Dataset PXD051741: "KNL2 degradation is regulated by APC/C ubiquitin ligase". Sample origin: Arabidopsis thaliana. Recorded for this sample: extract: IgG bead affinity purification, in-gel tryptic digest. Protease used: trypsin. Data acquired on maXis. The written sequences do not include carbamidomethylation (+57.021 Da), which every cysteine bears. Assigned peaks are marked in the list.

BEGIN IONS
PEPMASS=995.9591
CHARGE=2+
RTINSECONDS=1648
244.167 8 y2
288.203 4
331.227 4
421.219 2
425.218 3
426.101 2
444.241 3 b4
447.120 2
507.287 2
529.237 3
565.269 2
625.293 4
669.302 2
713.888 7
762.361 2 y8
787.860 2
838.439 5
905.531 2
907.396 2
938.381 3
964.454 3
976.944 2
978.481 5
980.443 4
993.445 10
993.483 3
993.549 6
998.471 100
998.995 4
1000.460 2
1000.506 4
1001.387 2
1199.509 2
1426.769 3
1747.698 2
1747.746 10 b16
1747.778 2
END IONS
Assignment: KSDICTIM[+15.9949]YTSGTTGDPK
Certainty: 0.60
Observed mass: 1989.904 Da